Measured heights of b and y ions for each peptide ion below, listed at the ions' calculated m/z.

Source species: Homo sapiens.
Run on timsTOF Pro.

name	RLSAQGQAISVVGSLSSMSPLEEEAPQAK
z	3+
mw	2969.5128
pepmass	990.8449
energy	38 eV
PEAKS
m=443.261 h=764 y4
m=556.285 h=903 y10 2+
m=599.801 h=742 y11 2+
m=605.849 h=521 b12 2+
m=634.359 h=830 b13 2+
m=643.341 h=264 y6
m=665.321 h=999 y12 2+
m=677.875 h=992 b14 2+
m=734.418 h=345 b15 2+
m=777.934 h=353 b16 2+
m=808.895 h=470 y15 2+
m=812.437 h=382 b8
m=901.426 h=874 y8
m=930.486 h=646 b19 2+
m=1111.563 h=433 y10
m=1111.622 h=235 b11
m=1198.595 h=162 y11
m=1210.690 h=206 b12
m=1264.637 h=588 b25 2+
m=1267.712 h=375 b13
m=1329.635 h=309 y12
m=1616.784 h=73 y15

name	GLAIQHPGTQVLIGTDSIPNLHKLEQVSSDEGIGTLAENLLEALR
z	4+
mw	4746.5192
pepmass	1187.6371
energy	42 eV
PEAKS
m=488.283 h=725 y4
m=601.367 h=806 y5
m=620.352 h=338 b6
m=828.494 h=419 y7
m=957.536 h=999 y8

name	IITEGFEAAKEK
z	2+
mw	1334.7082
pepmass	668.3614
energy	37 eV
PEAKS
m=328.223 h=903 b3
m=404.250 h=168 y3
m=475.287 h=623 y4
m=546.325 h=847 y5
m=675.367 h=304 y6
m=822.436 h=344 y7
m=861.435 h=352 b8
m=879.457 h=480 y8
m=1008.500 h=999 y9
m=1109.547 h=512 y10
m=1189.610 h=280 b11
m=1222.631 h=464 y11

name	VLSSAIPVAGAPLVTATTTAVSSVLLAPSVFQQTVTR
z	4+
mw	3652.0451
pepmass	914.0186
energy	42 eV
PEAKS
m=387.224 h=925 b4
m=458.261 h=599 b5
m=571.345 h=536 b6
m=581.814 h=683 y10 2+
m=617.333 h=231 y11 2+
m=879.468 h=999 y7
m=978.537 h=662 y8
m=1162.621 h=704 y10
m=1233.659 h=273 y11

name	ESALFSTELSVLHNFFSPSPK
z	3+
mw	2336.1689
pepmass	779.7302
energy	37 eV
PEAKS
m=288.119 h=843 b3
m=401.203 h=597 b4
m=428.250 h=616 y4
m=515.282 h=525 y5
m=530.764 h=370 y9 2+
m=587.306 h=253 y10 2+
m=635.304 h=201 b6
m=662.351 h=298 y6
m=680.356 h=558 y12 2+
m=736.898 h=460 y13 2+
m=801.420 h=746 y14 2+
m=809.419 h=383 y7
m=851.944 h=539 y15 2+
m=895.460 h=765 y16 2+
m=923.462 h=227 y8
m=968.994 h=999 y17 2+
m=1025.536 h=383 y18 2+
m=1047.513 h=467 b19 2+
m=1060.521 h=84 y9
m=1061.054 h=545 y19 2+
m=1104.570 h=292 y20 2+
m=1173.605 h=389 y10